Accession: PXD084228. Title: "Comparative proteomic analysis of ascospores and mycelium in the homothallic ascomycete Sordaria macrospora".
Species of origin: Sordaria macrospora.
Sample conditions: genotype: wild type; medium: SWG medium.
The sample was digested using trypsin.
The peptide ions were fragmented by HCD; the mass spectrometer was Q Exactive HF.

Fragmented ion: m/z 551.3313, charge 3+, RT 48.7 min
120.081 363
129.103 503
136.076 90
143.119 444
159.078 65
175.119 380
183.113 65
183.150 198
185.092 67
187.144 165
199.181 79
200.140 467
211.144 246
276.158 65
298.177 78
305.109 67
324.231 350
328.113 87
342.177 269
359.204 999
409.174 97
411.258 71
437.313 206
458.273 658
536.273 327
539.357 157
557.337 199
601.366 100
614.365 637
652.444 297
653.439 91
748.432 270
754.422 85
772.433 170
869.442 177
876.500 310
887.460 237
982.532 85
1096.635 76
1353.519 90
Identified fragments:
| m/z | ion |
|---|---|
| 159.078 | internal GT |
| 175.119 | y(1) |
| 183.150 | internal PI-CO |
| 185.092 | internal SP |
| 211.144 | internal PI |
| 298.177 | internal SPI |
| 324.231 | internal PIL |
| 342.177 | y(3)-NH3 |
| 359.204 | y(3) |
| 411.258 | internal SPIL |
| 437.313 | internal PILL |
| 458.273 | y(4) |
| 539.357 | b(5) |
| 557.337 | y(5) |
| 614.365 | y(6) |
| 652.444 | b(6) |
| 754.422 | y(8)-H2O |
| 772.433 | y(8) |
| 869.442 | y(9)-H2O |
| 887.460 | y(9) |
| 982.532 | y(10)-H2O |
Proposed sequence: KSPILLLDGTGVVPSR [almost certain]
Mods: none
Molecular formula: C74H130N20O22
Calculated monoisotopic mass: 1650.9669 Da
Error: +3.2 ppm
Cleavages seen: 9 of 15
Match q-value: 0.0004
Species: Sordaria macrospora